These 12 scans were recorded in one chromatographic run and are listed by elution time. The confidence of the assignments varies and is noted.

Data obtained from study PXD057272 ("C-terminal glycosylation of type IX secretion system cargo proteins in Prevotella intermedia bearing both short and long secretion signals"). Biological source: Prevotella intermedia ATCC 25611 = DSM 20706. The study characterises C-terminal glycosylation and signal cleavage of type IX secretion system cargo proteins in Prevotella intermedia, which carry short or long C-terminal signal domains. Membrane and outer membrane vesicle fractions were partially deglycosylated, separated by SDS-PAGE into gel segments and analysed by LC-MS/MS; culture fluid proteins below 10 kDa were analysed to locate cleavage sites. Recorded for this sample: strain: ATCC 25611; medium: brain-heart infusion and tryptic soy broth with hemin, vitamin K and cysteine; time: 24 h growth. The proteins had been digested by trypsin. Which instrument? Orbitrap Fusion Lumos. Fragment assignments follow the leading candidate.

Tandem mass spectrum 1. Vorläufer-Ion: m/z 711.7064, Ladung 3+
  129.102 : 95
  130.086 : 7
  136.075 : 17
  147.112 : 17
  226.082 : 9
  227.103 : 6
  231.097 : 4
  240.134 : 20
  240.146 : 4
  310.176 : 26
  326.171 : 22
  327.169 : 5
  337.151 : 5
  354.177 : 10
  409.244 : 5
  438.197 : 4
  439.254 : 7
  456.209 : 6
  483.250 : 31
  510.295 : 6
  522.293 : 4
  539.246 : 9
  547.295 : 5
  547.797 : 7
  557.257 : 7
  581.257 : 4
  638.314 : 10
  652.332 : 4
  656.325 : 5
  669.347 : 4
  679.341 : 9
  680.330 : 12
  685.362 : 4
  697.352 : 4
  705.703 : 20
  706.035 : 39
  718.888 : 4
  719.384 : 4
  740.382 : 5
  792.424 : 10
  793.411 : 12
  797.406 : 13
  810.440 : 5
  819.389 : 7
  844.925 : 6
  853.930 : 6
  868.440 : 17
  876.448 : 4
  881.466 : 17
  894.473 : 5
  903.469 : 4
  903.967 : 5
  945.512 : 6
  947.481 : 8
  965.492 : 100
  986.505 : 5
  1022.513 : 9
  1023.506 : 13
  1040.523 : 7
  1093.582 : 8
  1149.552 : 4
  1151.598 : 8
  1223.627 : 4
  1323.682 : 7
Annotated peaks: 129.10 -> y1-H2O+ | 130.09 -> y1-NH3+ | 136.08 -> imm. Y | 147.11 -> y1+ | 226.08 -> b2-H2O+ | 227.10 -> internal PE | 231.10 -> internal TE | 310.18 -> y2+ | 326.17 -> internal PEV | 354.18 -> b3-H2O+ | 409.24 -> y3+ | 439.25 -> internal PEVI | 456.21 -> internal PAGTE | 483.25 -> y9++ | 510.30 -> y4+ | 547.30 -> y10++ | 547.80 -> y10++ M+1 | 557.26 -> internal PAGTET | 581.26 -> b5-NH3+ | 669.35 -> internal PEVITE | 679.34 -> b6-H2O+ | 680.33 -> b6-NH3+ | 697.35 -> b6+ | 705.70 -> p-H2O+++ | 706.04 -> p-NH3+++ | 718.89 -> y13++ | 719.38 -> y13++ M+1 | 740.38 -> y6+ | 792.42 -> b7-H2O+ | 793.41 -> b7-NH3+ | 797.41 -> y7+ | 810.44 -> b7+ | 853.93 -> b16-H2O++ | 868.44 -> y8+ | 881.47 -> y16++ | 903.47 -> b17-H2O++ | 903.97 -> b17-NH3++ | 945.51 -> y17++ | 947.48 -> y9-H2O+ | 965.49 -> y9+ | 1022.51 -> b9-H2O+ | 1023.51 -> b9-NH3+ | 1040.52 -> b9+ | 1093.58 -> y10+ | 1151.60 -> b10-NH3+ | 1323.68 -> y12+
Top candidate: QDKPEVITEKPAGTETVYK
Posterior probability: 99%
PTMs: none
Formula: C94H153N23O33
Cleavage: one end was not made by the enzyme

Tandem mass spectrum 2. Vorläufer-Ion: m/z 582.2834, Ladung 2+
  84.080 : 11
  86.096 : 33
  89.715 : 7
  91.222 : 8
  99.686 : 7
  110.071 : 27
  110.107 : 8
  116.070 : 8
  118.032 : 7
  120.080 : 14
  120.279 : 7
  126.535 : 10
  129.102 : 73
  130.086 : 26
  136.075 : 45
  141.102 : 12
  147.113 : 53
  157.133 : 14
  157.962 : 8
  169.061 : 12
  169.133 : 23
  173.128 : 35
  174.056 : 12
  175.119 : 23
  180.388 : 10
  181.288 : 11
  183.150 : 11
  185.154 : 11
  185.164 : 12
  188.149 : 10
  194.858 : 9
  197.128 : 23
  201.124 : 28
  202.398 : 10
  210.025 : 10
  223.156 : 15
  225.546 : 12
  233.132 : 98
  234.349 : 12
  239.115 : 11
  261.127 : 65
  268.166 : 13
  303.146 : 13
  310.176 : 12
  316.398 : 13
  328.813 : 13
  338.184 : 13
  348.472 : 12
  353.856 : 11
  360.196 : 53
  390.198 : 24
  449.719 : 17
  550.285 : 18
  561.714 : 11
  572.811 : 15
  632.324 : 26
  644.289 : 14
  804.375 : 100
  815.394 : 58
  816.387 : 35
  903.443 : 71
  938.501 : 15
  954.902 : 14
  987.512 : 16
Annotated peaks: 84.08 -> imm. K-NH3 | 86.10 -> imm. L/I | 129.10 -> y1-H2O+ | 130.09 -> y1-NH3+ | 147.11 -> y1+ | 197.13 -> b2-CH4SO+ | 233.13 -> a2+ | 261.13 -> b2+ | 360.20 -> b3+ | 390.20 -> y3+ | 550.29 -> p-CH4SO++ | 632.32 -> y5+ | 804.38 -> y7+ | 903.44 -> y8+
Top candidate: M(+15.99)LVGDE(+14.02)VNEK
Posterior probability: 85%
PTMs: oxidation on M1 and methylation on E6
Formula: C48H82N12O19S

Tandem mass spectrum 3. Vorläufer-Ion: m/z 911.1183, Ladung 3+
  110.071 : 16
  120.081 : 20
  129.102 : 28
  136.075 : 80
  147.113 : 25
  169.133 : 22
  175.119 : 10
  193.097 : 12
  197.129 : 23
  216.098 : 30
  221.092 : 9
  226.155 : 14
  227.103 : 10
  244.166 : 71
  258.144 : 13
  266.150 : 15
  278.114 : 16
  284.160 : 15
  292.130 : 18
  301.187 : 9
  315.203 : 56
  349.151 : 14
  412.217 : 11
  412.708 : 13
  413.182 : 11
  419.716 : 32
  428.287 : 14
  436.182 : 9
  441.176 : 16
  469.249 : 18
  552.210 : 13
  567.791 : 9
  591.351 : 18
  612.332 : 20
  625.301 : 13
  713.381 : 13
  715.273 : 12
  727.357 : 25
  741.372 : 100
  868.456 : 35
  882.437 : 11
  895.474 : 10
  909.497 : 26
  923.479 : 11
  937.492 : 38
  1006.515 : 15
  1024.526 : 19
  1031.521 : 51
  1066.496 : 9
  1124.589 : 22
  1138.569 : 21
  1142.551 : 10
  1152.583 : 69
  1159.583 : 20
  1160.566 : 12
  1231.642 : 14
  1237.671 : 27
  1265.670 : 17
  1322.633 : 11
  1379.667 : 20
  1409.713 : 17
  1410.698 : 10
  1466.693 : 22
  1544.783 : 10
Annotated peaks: 129.10 -> y1-H2O+ | 136.08 -> imm. Y | 147.11 -> y1+ | 169.13 -> internal PV-CO | 193.10 -> internal GY-CO | 197.13 -> internal PV | 216.10 -> internal SQ | 221.09 -> internal GY | 226.16 -> y2-H2O+ | 227.10 -> internal EP | 244.17 -> y2+ | 258.14 -> internal ISG | 266.15 -> internal PVS-H2O | 278.11 -> internal YGG | 284.16 -> internal PVS | 292.13 -> internal YQ | 315.20 -> y3+ | 349.15 -> internal GYQ | 412.22 -> internal PVSQ | 419.72 -> b7++ | 428.29 -> y4+ | 436.18 -> internal SGYQ | 441.18 -> internal YGGY | 469.25 -> b8++ | 567.79 -> b10-H2O++ | 591.35 -> y5+ | 612.33 -> b5+ | 713.38 -> a6+ | 741.37 -> b6+ | 868.46 -> y8+ | 909.50 -> a8+ | 937.49 -> b8+ | 1006.52 -> b9-H2O+ | 1024.53 -> b9+ | 1031.52 -> y9+ | 1124.59 -> a10+ | 1142.55 -> y10-NH3+ | 1152.58 -> b10+ | 1159.58 -> y10+ | 1237.67 -> a11+ | 1265.67 -> b11+ | 1322.63 -> y11+ | 1379.67 -> y12+ | 1409.71 -> b13+ | 1466.69 -> y13+
Top candidate: R(+14.02)PAC(+57.02)LEPVSQISGYQYGGYYIAPK
Posterior probability: 45%
Other candidates: RPAC(+57.02)LE(+14.02)PVSQISGYQYGGYYIAPK (40%)
Localization is not certain.

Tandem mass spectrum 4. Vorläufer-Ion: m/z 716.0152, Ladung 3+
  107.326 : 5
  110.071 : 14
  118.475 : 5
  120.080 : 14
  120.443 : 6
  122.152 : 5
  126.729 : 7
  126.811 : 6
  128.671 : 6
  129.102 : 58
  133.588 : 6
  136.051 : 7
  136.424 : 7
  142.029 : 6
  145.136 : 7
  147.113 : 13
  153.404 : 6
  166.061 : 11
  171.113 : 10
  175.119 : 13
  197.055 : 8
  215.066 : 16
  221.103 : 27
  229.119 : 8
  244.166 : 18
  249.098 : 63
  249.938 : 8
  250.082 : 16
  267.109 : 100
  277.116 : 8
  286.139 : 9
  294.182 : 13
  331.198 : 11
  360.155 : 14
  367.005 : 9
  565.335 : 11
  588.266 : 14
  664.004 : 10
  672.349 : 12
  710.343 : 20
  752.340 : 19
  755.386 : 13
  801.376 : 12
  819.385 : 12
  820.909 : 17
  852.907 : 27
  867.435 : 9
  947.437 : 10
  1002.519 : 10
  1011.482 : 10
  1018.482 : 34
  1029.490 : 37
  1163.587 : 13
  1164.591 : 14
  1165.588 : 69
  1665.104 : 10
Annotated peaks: 110.07 -> imm. H | 120.08 -> imm. F | 129.10 -> y1-H2O+ | 147.11 -> y1+ | 197.06 -> b2-H2O+ | 215.07 -> b2+ | 244.17 -> y2+ | 286.14 -> a3+ | 331.20 -> y3+ | 360.16 -> internal PFD | 588.27 -> internal PFDLD | 672.35 -> y6+ | 710.34 -> p-NH3+++ | 755.39 -> y7-CH4SO+ | 801.38 -> b7+ | 819.39 -> y7+ | 820.91 -> y15-CH4SO++ | 852.91 -> y15++ | 947.44 -> y8+ | 1011.48 -> b9-H2O+ | 1018.48 -> y9+ | 1029.49 -> b9+
Top candidate: (+42.01)-DGVKPFDLDVAQM(+15.99)FGHSPK
Posterior probability: 80%

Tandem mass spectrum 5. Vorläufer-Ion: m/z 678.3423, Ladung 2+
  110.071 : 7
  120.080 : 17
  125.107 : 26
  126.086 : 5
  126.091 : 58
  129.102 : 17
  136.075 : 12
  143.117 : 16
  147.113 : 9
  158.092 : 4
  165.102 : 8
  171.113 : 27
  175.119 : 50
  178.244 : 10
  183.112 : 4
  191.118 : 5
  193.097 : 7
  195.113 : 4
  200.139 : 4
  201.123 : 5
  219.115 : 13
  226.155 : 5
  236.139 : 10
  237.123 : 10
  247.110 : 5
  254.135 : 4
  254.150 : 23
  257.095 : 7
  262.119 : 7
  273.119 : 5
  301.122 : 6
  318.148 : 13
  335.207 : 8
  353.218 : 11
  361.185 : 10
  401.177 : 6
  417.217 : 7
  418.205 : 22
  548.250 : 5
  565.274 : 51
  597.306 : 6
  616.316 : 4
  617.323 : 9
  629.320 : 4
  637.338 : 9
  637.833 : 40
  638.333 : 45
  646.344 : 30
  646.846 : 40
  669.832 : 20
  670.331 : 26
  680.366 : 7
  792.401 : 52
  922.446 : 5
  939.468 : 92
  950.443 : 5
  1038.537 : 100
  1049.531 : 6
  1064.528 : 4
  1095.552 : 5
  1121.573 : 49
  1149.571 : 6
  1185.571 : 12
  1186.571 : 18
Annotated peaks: 120.08 -> imm. F | 143.12 -> a1+ | 158.09 -> y1-NH3+ | 171.11 -> b1+ | 175.12 -> y1+ | 219.12 -> internal M(+15.99)V-CO | 247.11 -> internal M(+15.99)V | 254.15 -> b2-CH4SO+ | 262.12 -> internal FN | 273.12 -> y2-NH3+ | 301.12 -> b2-NH3+ | 318.15 -> b2+ | 353.22 -> b3-CH4SO+ | 361.19 -> y3+ | 401.18 -> y4-NH3+ | 417.22 -> b3+ | 418.21 -> y4+ | 548.25 -> y5-NH3+ | 565.27 -> y5+ | 646.34 -> p-CH4SO++ | 646.85 -> p-CH4SO++ M+1 | 669.83 -> p-NH3++ | 670.33 -> p-NH3++ M+1 | 792.40 -> y7+ | 922.45 -> y8-NH3+ | 939.47 -> y8+ | 1038.54 -> y9+ | 1121.57 -> y10-CH4SO+ | 1185.57 -> y10+
Top candidate: (+42.01)-KM(+15.99)VFNIFGADR
Posterior probability: 90%
PTMs: acetylation on the N-terminus and oxidation on M2
Formula: C61H94N16O17S

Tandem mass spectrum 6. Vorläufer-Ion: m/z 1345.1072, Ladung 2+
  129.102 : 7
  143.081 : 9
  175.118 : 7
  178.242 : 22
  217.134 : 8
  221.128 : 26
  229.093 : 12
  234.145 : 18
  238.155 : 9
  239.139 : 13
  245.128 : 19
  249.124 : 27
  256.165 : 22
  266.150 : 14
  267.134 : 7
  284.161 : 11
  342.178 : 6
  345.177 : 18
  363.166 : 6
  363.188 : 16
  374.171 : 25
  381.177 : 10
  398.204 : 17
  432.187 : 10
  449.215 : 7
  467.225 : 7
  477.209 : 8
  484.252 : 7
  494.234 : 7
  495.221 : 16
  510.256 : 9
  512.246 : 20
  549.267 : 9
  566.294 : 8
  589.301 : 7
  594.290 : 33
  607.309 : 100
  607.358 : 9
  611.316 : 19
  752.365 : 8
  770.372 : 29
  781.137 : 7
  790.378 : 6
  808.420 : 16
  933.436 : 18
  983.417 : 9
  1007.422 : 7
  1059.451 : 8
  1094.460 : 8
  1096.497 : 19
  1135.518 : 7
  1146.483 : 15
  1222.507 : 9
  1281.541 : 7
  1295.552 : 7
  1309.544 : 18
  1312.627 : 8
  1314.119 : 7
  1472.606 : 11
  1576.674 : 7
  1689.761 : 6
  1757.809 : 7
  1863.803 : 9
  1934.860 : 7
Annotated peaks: 129.10 -> y1-H2O+ | 143.08 -> a1+ | 217.13 -> internal PF-CO | 229.09 -> internal NN | 234.15 -> y2+ | 245.13 -> internal PF | 256.17 -> a2+ | 266.15 -> b2-H2O+ | 267.13 -> b2-NH3+ | 284.16 -> b2+ | 342.18 -> internal LNN | 345.18 -> y3-H2O+ | 363.19 -> y3+ | 374.17 -> internal PFE | 381.18 -> b3-NH3+ | 398.20 -> b3+ | 484.25 -> a4+ | 494.23 -> b4-H2O+ | 495.22 -> b4-NH3+ | 510.26 -> y4+ | 512.25 -> b4+ | 589.30 -> y5-H2O+ | 594.29 -> b5-NH3+ | 607.31 -> y5+ | 611.32 -> b5+ | 752.37 -> y6-H2O+ | 770.37 -> y6+ | 933.44 -> y7+ | 1096.50 -> y8+ | 1576.67 -> y12+ | 1689.76 -> y13+ | 1934.86 -> y16+
Top candidate: (+42.01)-QLNNVSGASSLNDNHYYYPFESK
Posterior probability: 85%
PTMs: acetylation on the N-terminus
Formula: C119H169N31O41

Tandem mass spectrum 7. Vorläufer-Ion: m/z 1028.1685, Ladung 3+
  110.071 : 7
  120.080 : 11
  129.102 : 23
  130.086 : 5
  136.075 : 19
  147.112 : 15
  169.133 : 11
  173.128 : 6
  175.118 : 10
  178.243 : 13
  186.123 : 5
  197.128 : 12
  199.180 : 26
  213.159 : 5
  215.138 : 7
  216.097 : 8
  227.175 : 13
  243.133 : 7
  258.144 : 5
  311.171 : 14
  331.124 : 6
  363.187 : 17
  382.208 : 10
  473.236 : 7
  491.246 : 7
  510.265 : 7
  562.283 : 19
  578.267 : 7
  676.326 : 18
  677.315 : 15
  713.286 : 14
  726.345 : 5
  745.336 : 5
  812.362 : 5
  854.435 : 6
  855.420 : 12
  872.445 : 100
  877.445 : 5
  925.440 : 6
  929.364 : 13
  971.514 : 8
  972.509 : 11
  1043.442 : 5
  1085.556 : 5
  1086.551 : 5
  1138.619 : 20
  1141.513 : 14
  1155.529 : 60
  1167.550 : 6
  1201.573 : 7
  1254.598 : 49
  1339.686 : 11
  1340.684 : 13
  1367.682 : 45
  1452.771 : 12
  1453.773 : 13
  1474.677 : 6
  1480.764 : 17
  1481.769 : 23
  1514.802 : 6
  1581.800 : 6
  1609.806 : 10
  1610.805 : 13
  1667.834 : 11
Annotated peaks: 129.10 -> y1-H2O+ | 130.09 -> y1-NH3+ | 136.08 -> imm. Y | 147.11 -> y1+ | 169.13 -> internal VP-CO | 197.13 -> internal VP | 199.18 -> a2+ | 213.16 -> internal VL | 215.14 -> internal IT | 216.10 -> internal NT | 227.18 -> b2+ | 243.13 -> internal IE | 258.14 -> y2-H2O+ | 311.17 -> internal PVN | 331.12 -> internal NTD | 363.19 -> y3+ | 382.21 -> internal PVNA | 473.24 -> y4-H2O+ | 491.25 -> y4+ | 510.27 -> internal PVNAQ | 562.28 -> y5+ | 578.27 -> b9++ | 676.33 -> y6+ | 854.44 -> y8-H2O+ | 855.42 -> y8-NH3+ | 872.45 -> y8+ | 877.45 -> b7+ | 971.51 -> y9+ | 1155.53 -> b9+ | 1201.57 -> y11+ | 1254.60 -> b10+ | 1339.69 -> a11+ | 1340.68 -> a11+ M+1 | 1367.68 -> b11+ | 1452.77 -> a12+ | 1453.77 -> a12+ M+1 | 1480.76 -> b12+ | 1481.77 -> b12+ M+1 | 1609.81 -> b13+ | 1610.81 -> b13+ M+1
Top candidate: IITDYRDYDVLIEGNTDN(+0.98)VPVNAQSEK
Posterior probability: 60%
Other candidates: IITDYRDYDVLIEGN(+0.98)TDNVPVNAQSEK (20%); IITDYRDYDVLIEGNTDNVPVNAQSEK at M+1 (10%)

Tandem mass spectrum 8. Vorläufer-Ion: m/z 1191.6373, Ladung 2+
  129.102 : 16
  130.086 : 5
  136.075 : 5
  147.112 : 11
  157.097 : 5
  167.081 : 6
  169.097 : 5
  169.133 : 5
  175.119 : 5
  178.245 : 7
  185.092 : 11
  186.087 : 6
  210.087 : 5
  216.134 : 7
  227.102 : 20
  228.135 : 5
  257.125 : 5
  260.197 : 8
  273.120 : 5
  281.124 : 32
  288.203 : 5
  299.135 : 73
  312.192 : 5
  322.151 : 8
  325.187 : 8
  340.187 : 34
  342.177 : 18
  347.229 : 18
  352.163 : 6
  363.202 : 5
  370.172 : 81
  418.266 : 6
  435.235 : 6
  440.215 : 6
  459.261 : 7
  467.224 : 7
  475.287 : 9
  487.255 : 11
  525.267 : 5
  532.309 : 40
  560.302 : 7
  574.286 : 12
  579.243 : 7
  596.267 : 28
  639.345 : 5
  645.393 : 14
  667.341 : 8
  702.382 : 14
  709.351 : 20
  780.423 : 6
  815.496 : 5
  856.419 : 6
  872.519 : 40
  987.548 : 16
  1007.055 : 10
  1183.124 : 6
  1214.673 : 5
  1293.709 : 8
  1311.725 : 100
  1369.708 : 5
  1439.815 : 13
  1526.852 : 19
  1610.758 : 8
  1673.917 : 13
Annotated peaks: 129.10 -> y1-H2O+ | 130.09 -> y1-NH3+ | 147.11 -> y1+ | 157.10 -> a2+ | 167.08 -> b2-H2O+ | 169.10 -> internal AP | 185.09 -> b2+ | 186.09 -> internal NA | 216.13 -> internal SK | 227.10 -> internal PE | 228.14 -> internal NI | 260.20 -> y2+ | 273.12 -> internal SNA | 281.12 -> b3-H2O+ | 299.14 -> b3+ | 325.19 -> internal PNI | 340.19 -> internal PEL | 342.18 -> a4+ | 347.23 -> y3+ | 352.16 -> b4-H2O+ | 363.20 -> internal FSK | 370.17 -> b4+ | 418.27 -> y4+ | 440.22 -> internal PNID | 467.22 -> b5+ | 475.29 -> y5+ | 487.26 -> internal PELF | 532.31 -> y6+ | 574.29 -> internal PELFS | 579.24 -> b6-NH3+ | 596.27 -> b6+ | 645.39 -> y7+ | 702.38 -> internal PELFSK | 709.35 -> b7+ | 815.50 -> y9+ | 856.42 -> b8+ | 872.52 -> y10+ | 987.55 -> y11+ | 1007.06 -> y20++ | 1183.12 -> p-NH3++ | 1214.67 -> y13+ | 1293.71 -> y14-H2O+ | 1311.73 -> y14+ | 1439.82 -> y15+ | 1526.85 -> y16+ | 1673.92 -> y17+
Top candidate: (+26.02)-ASNAPELFSKPNIDGGLIGGASLK
Posterior probability: 90%
PTMs: an acetaldehyde adduct on the N-terminus

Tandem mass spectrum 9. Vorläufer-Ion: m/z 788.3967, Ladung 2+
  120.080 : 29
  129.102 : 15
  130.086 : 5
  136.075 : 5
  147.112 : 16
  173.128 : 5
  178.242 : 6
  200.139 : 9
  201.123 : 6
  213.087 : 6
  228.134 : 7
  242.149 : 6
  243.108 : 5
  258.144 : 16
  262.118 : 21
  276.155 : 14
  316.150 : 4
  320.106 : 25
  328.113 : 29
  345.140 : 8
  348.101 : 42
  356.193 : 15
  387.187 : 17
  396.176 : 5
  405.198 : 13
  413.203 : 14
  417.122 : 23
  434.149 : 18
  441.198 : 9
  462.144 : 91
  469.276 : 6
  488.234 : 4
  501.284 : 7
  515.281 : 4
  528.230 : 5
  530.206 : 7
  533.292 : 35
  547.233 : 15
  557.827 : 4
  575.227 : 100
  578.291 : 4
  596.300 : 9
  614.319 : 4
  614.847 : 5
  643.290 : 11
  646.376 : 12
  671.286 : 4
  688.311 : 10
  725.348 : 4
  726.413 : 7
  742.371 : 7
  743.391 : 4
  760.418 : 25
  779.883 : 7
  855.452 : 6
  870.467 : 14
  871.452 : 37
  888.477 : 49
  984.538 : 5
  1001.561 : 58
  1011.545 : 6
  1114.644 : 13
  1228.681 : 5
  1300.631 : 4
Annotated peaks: 120.08 -> imm. F | 129.10 -> y1-H2O+ | 130.09 -> y1-NH3+ | 147.11 -> y1+ | 200.14 -> internal NL-CO | 228.13 -> internal NL | 242.15 -> internal IQ | 243.11 -> internal QN | 258.14 -> y2-H2O+ | 262.12 -> internal FN | 276.16 -> y2+ | 320.11 -> a3+ | 348.10 -> b3+ | 356.19 -> internal IQN | 387.19 -> y3-H2O+ | 405.20 -> y3+ | 434.15 -> a4+ | 462.14 -> b4+ | 469.28 -> internal NLIQ | 501.28 -> y8++ | 515.28 -> y4-H2O+ | 533.29 -> y4+ | 547.23 -> a5+ | 557.83 -> y9++ | 575.23 -> b5+ | 614.85 -> y10++ | 646.38 -> y5+ | 671.29 -> b6-NH3+ | 688.31 -> b6+ | 743.39 -> y6-NH3+ | 760.42 -> y6+ | 779.88 -> p-NH3++ | 870.47 -> y7-H2O+ | 871.45 -> y7-NH3+ | 888.48 -> y7+ | 984.54 -> y8-NH3+ | 1001.56 -> y8+ | 1114.64 -> y9+ | 1228.68 -> y10+ | 1300.63 -> b11+
Top candidate: C(+39.99)GFNLIQNIKEEK
Posterior probability: 70%

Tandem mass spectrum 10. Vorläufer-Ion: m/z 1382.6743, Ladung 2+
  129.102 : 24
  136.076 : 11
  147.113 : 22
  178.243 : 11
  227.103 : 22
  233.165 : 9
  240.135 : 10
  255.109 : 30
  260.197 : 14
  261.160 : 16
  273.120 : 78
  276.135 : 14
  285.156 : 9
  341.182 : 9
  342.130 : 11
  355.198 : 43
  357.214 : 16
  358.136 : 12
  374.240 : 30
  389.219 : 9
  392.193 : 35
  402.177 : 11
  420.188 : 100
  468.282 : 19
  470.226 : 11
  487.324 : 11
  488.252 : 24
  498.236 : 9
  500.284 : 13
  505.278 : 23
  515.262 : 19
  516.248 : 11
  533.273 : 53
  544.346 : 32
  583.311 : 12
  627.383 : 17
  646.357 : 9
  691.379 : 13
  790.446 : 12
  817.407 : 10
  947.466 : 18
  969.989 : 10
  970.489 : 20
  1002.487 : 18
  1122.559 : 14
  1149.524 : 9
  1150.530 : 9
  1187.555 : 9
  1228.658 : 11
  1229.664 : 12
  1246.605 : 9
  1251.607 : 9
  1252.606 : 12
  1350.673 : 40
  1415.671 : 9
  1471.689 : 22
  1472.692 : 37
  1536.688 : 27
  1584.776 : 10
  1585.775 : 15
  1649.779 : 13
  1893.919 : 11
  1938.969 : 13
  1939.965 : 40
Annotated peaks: 129.10 -> y1-H2O+ | 136.08 -> imm. Y | 147.11 -> y1+ | 255.11 -> b3-H2O+ | 260.20 -> y2+ | 273.12 -> b3+ | 285.16 -> internal GLN | 342.13 -> internal DPE | 355.20 -> internal PEK | 357.21 -> y3-NH3+ | 374.24 -> y3+ | 389.22 -> internal QFI | 392.19 -> a4+ | 402.18 -> b4-H2O+ | 420.19 -> b4+ | 468.28 -> internal PEKI | 470.23 -> internal DPEK | 487.32 -> y4+ | 505.28 -> a5+ | 515.26 -> b5-H2O+ | 516.25 -> b5-NH3+ | 533.27 -> b5+ | 544.35 -> y5+ | 627.38 -> y6-CH4SO+ | 646.36 -> b6+ | 691.38 -> y6+ | 790.45 -> y7-CH4SO+ | 1122.56 -> y10-CH4SO+ | 1228.66 -> b11+ | 1229.66 -> b11+ M+1 | 1251.61 -> y11-CH4SO+ | 1252.61 -> y11-CH4SO+ M+1 | 1471.69 -> y13-CH4SO+ | 1472.69 -> y13-CH4SO+ M+1 | 1584.78 -> y14-CH4SO+ | 1585.78 -> y14-CH4SO+ M+1 | 1938.97 -> y17-CH4SO+ | 1939.97 -> y17-CH4SO+ M+1
Top candidate: GSQFIIDPEKIGYETC(+57.02)AYM(+15.99)GLNLK at M+1
Posterior probability: 90%
PTMs: carbamidomethylation on C16 and oxidation on M19
Formula: C123H191N29O39S2

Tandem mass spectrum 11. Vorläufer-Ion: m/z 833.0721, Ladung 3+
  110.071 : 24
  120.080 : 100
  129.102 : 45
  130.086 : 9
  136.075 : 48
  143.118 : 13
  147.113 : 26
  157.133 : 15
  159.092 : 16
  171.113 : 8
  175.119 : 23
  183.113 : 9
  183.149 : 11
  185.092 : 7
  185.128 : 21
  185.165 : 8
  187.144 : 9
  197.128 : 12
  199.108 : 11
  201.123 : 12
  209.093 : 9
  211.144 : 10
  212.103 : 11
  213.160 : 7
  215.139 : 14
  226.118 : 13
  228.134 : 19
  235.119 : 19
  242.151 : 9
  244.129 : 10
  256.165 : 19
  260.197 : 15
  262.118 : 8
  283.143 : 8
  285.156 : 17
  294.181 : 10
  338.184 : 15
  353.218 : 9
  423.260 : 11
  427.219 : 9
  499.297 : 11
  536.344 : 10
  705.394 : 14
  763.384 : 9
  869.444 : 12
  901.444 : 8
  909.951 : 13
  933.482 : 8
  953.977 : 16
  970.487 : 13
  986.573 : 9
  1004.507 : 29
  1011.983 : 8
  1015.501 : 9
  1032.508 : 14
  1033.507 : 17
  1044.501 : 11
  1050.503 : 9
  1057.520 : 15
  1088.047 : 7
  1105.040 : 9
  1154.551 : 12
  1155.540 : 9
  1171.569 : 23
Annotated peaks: 120.08 -> imm. F | 129.10 -> y1-H2O+ | 130.09 -> y1-NH3+ | 136.08 -> imm. Y | 147.11 -> y1+ | 159.09 -> imm. W | 228.13 -> b2+ | 260.20 -> y2+ | 285.16 -> b3+ | 423.26 -> y3+ | 536.34 -> y4+ | 869.44 -> y6+ | 901.44 -> b8-NH3+ | 970.49 -> y7+ | 1032.51 -> b9+ | 1033.51 -> b9+ M+1 | 1057.52 -> y8+ | 1171.57 -> y9+
Top candidate: LNGINKDYNFFNSTDW(+31.99)LYLK
Posterior probability: 85%
PTMs: dioxidation on W16
Formula: C116H165N27O35

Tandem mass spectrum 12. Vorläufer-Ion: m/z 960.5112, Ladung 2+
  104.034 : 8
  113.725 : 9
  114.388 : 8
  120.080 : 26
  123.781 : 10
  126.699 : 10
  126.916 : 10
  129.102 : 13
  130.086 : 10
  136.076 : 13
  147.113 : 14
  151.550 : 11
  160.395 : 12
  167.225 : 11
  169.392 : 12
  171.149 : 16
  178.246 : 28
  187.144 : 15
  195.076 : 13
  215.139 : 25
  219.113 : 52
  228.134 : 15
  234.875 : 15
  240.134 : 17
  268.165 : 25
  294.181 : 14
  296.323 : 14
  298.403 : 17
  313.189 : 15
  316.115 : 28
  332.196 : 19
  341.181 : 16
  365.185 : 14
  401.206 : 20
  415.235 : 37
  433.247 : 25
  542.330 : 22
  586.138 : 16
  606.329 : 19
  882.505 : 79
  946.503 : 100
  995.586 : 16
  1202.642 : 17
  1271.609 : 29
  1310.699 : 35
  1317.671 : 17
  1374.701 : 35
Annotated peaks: 120.08 -> imm. F | 129.10 -> y1-H2O+ | 130.09 -> y1-NH3+ | 147.11 -> y1+ | 219.11 -> b2+ | 316.12 -> internal GDE(+14.02) | 332.20 -> b3+ | 341.18 -> internal PSGV | 365.19 -> y3+ | 415.24 -> b4-H2O+ | 433.25 -> b4+ | 542.33 -> y5-CH4SO+ | 606.33 -> y5+ | 882.51 -> y9-CH4SO+ | 946.50 -> y9+ | 995.59 -> y10-CH4SO+ | 1202.64 -> y11+ | 1310.70 -> y13-CH4SO+ | 1317.67 -> y12+ | 1374.70 -> y13+
Top candidate: FAITIGDE(+14.02)LPSGVLQM(+15.99)AK
Posterior probability: 85%
PTMs: methylation on E8 and oxidation on M16
Formula: C86H142N20O27S